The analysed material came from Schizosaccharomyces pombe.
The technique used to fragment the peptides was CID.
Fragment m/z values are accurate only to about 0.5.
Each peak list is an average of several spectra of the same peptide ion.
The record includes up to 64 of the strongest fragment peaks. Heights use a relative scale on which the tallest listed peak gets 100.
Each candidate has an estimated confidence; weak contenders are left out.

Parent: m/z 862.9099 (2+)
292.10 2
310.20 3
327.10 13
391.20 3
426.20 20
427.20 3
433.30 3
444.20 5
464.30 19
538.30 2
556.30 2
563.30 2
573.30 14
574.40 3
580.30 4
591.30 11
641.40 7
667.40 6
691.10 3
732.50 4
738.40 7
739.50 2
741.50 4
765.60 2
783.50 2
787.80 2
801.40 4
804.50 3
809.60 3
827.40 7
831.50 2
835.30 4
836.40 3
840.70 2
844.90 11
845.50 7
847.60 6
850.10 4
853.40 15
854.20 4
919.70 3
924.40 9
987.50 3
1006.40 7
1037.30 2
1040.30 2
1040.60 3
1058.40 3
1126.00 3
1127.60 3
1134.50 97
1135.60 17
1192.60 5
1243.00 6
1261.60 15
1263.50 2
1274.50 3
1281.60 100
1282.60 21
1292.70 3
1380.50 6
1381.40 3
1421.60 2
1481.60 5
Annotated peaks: 433.30 -> y3; 580.30 -> y4; 667.40 -> y5; 738.40 -> y6; 853.40 -> y7; 924.40 -> y8; 1134.50 -> y10; 1281.60 -> y11; 641.40 -> y11++; 741.50 -> y13++; 444.20 -> b4; 591.30 -> b5; 801.40 -> b7; 987.50 -> b9; 1058.40 -> b10; 1292.70 -> b12; 1421.60 -> b13; 835.30 -> y7-H2O; 1263.50 -> y11-H2O; 327.10 -> b3-H2O; 426.20 -> b4-H2O; 573.30 -> b5-H2O; 783.50 -> b7-H2O; 1040.60 -> b10-H2O; 1127.60 -> b11-H2O; 1274.50 -> b12-H2O; 574.40 -> b5-H2O isotope; 739.50 -> y6 isotope; 1135.60 -> y10 isotope; 1282.60 -> y11 isotope
Top hit: DQTVFPLADASFEER 99%
Mods: none; Molecular formula: C76H113N19O27; Theoretical neutral mass: 1723.8053 Da; Explained intensity: 71%; From protein: Nucleoporin pom152 (pom152, O94385); Protein positions: 629-643; Species: Schizosaccharomyces pombe